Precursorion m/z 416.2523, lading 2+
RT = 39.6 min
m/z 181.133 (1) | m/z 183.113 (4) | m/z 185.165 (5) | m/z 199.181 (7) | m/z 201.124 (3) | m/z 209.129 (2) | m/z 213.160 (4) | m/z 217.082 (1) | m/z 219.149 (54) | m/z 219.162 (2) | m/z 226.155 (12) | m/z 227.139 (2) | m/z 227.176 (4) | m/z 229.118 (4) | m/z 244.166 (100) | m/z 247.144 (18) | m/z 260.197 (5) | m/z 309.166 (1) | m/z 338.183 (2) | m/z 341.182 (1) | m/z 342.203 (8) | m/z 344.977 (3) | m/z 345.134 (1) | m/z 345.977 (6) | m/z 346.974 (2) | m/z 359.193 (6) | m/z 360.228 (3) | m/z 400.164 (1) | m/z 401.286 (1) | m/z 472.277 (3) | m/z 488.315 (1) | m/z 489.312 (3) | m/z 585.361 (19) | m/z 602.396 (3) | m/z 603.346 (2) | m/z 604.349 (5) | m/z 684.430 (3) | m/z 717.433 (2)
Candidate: FVLIDPK - 0.99
Protein's organism: Chlorobaculum tepidum | Precursor neutral mass: 830.490 Da | Residues whose order the peaks leave open: P6-K7
Peak assignments: 185.165 = VL-28 internal, 199.181 = LI-28 internal, 201.124 = ID-28 internal, 213.160 = VL internal, 219.149 = a2, 226.155 = y2-18, 227.139 = y2-17, 227.176 = LI internal, 229.118 = ID internal, 244.166 = y2, 247.144 = b2, 341.182 = y3-18, 342.203 = LID internal, 359.193 = y3, 360.228 = b3, 472.277 = y4, 585.361 = y5, 684.430 = y6

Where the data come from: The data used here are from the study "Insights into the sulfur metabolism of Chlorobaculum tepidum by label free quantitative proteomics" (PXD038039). The sample material stems from Chlorobaculum tepidum TLS. Experimental condition: material: extracellular sulfur globules; time: 40 hours post incubation. Protease for the digest: trypsin. Method used for fragmentation: HCD.